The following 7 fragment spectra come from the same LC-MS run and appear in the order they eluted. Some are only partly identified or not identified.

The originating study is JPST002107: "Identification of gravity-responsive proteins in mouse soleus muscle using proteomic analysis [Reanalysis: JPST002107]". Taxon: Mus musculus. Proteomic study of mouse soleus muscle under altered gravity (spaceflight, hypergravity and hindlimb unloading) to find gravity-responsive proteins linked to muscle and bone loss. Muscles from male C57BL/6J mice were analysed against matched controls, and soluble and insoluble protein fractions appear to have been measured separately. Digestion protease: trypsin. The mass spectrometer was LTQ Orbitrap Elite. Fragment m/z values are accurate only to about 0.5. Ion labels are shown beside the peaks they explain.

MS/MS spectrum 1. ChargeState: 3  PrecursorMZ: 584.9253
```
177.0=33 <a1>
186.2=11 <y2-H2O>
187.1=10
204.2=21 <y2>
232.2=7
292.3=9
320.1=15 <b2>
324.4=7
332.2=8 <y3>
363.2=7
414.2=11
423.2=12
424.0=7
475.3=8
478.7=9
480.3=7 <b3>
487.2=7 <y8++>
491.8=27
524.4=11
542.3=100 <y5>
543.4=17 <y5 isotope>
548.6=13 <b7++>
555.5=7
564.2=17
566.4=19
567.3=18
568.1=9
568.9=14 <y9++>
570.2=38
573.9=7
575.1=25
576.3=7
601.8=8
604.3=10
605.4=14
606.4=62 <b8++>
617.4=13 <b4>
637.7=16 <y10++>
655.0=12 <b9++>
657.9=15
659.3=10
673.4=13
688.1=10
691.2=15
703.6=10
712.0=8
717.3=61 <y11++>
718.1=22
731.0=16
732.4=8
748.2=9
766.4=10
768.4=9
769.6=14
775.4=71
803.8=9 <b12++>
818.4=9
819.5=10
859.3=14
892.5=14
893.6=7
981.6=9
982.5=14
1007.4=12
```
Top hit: [Carbamidomethyl]-FDC[Carbamidomethyl]HYC[Carbamidomethyl]RDPLQGK
Match confidence: leaning, 70%
Not ruled out: FD[Carbamidomethyl]C[Carbamidomethyl]HYC[Carbamidomethyl]RDPLQGK (doubtful, 5%)

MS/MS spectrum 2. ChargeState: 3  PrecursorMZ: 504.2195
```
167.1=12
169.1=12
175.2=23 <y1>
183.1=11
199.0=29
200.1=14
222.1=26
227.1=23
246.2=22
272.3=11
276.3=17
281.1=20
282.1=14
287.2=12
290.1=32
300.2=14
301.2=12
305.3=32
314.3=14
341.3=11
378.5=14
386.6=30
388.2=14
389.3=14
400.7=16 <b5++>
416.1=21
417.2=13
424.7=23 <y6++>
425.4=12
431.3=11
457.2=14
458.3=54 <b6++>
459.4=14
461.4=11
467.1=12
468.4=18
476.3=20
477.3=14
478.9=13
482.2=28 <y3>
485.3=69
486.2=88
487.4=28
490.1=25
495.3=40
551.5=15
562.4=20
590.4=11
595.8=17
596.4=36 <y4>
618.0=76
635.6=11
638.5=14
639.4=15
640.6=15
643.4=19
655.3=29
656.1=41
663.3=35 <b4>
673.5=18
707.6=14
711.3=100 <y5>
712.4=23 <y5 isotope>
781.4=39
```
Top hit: [Carbamyl]-NRYWHDNC[Carbamidomethyl]FR
Match confidence: leaning, 75%

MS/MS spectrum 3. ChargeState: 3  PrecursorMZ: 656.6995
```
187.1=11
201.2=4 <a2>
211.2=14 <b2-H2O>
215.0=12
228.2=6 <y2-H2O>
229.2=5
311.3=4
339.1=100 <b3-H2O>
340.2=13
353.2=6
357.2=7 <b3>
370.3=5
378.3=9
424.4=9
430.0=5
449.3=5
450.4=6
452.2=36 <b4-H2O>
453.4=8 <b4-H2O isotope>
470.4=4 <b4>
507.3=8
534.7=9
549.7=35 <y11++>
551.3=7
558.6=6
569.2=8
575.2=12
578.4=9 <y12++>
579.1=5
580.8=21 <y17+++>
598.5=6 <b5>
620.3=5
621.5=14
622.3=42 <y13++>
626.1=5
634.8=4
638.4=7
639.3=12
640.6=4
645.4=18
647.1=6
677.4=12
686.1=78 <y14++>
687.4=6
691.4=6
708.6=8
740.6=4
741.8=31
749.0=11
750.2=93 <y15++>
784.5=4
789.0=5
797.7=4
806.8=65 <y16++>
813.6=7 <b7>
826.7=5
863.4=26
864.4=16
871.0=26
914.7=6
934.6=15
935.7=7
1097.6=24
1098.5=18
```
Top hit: EVQLQQSGAELVKPGASVK
Match confidence: tentative, 50%
Not ruled out: EVQLQQSGTVLARPGASVK (doubtful, 35%)

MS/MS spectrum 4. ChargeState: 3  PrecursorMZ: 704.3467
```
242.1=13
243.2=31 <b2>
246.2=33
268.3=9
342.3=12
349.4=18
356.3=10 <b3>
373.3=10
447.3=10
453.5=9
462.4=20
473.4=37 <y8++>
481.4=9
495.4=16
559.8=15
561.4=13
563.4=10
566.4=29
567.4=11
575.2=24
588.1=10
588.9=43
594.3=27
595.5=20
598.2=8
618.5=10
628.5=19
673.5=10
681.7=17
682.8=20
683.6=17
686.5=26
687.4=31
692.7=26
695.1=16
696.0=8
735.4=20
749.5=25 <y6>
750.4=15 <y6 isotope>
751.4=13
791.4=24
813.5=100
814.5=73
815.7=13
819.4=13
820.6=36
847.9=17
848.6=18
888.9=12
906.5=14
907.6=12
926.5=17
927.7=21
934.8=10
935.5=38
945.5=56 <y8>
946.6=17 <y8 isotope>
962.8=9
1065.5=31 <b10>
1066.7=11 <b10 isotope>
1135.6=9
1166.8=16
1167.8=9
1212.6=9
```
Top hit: [Carbamidomethyl]-NALVSHLDGTTPVC[Carbamidomethyl]EDIGR
Match confidence: tentative, 50%
Not ruled out: NALVSHLD[Carbamidomethyl]GTTPVC[Carbamidomethyl]EDIGR (doubtful, 15%); NALVSH[Carbamidomethyl]LDGTTPVC[Carbamidomethyl]EDIGR (doubtful, 5%)

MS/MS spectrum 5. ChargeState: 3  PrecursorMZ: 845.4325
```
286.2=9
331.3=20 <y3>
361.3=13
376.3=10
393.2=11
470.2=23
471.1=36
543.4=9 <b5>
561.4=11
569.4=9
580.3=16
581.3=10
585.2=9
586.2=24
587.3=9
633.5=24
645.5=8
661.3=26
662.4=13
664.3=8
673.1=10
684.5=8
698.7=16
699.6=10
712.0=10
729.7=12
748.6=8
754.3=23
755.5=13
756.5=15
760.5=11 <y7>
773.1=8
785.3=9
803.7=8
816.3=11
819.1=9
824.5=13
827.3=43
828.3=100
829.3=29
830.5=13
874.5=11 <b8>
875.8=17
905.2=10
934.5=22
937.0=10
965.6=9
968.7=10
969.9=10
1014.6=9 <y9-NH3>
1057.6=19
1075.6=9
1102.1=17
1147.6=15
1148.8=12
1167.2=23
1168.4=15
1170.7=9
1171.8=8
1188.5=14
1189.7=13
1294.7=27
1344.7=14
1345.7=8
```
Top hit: DVKAEMEADISVGASRS[Formyl]STLKPSK
Match confidence: doubtful, 30%
Not ruled out: DVKAEMEADISVGAS[Formyl]RSSTLKPSK (doubtful, 20%); DVKAEMEADIS[Formyl]VGASRSSTLKPSK (doubtful, 10%); DVKAEMEADISVGASRSS[Formyl]TLKPSK (doubtful, 10%)

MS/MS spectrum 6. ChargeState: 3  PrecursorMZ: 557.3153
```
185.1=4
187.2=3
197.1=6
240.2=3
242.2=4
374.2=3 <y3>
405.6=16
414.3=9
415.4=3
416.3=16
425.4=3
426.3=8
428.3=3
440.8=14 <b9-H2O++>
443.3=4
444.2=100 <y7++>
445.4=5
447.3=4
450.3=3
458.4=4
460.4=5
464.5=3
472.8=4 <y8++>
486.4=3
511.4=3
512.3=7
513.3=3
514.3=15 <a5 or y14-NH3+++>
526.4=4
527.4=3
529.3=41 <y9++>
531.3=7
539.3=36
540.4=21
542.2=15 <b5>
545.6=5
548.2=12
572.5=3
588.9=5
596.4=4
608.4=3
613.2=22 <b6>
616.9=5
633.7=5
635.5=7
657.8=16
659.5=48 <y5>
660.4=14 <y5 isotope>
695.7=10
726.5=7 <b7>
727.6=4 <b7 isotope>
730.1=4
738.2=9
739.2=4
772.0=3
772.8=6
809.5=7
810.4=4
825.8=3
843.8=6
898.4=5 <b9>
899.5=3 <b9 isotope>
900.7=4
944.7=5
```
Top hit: LR[Deamidated]EAAALGDIREVQK
Match confidence: tentative, 45%

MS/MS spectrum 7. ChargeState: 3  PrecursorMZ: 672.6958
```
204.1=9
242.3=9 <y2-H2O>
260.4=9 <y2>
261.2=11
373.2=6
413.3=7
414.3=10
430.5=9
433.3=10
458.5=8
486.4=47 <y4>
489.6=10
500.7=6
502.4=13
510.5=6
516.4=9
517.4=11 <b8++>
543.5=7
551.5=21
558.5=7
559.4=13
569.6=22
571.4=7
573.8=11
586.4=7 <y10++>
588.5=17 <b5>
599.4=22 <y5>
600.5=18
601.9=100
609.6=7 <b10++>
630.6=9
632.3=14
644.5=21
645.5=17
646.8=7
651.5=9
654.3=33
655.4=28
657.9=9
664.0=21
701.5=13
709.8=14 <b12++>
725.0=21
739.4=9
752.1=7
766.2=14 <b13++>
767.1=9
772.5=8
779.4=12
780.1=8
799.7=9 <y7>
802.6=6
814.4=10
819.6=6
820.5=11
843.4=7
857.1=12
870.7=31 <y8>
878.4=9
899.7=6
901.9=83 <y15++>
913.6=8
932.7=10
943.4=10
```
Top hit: ITPFEEKM[Carbamidomethyl]IAEAIPELK
Match confidence: tentative, 45%
Not ruled out: ITPFEEK[Carbamidomethyl]MIAEAIPELK (doubtful, 10%); ITPFEE[Carbamidomethyl]KMIAEAIPELK (doubtful, 10%); ITPFE[Carbamidomethyl]EKMIAEAIPELK (doubtful, 5%)